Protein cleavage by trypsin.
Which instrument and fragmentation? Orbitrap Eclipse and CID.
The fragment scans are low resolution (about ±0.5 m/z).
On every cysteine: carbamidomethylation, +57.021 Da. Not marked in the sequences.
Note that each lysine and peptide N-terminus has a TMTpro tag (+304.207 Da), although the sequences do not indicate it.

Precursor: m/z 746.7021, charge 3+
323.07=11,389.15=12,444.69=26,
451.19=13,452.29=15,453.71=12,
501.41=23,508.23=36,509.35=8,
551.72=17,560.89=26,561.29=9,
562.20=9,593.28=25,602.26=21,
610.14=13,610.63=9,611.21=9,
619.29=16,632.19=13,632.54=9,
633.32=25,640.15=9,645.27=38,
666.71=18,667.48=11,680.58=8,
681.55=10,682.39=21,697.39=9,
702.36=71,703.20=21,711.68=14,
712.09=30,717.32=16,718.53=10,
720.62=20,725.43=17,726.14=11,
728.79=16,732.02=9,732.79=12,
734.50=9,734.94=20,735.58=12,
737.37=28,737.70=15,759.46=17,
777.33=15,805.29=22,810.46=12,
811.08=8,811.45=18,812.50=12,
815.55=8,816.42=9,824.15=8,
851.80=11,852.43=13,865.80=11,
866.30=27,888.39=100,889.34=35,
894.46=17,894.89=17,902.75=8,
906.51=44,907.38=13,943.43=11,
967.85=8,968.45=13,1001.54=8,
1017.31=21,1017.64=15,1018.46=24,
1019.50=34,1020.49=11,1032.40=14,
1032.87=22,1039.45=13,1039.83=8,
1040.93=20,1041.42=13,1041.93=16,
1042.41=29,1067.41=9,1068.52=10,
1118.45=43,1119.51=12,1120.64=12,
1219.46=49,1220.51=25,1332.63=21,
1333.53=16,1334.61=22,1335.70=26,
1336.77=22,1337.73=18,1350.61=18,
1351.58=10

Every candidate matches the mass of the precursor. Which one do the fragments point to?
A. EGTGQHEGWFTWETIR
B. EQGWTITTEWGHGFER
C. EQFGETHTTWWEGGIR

Option B: EQGWTITTEWGHGFER. Compare the matched b and y ions: 7 for A, 27 for B and 6 for C.

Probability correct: 0.99
Annotated peaks: 888.39 y7, 702.36 y6, 1219.46 y10, 906.51 b5, 1118.45 y9, 645.27 y5, 508.23 y4, 889.34 y7 13C, 1019.50 b6, 1220.51 y10 13C, 805.29 b4, 703.20 y6 13C, 1332.63 y11, 666.71 y11++ or b9-H2O++, 1350.61 b9, 1333.53 y11 13C, 619.29 b3, 717.32 y12++, 1032.40 b15++, 907.38 b5 13C, 451.19 y3, 1119.51 y9 13C, 810.46 y13++, 1020.49 b6 13C, 865.80 b12++, 1351.58 b9 13C, 967.85 b14++, 902.75 y15++, 1001.54 b6-H2O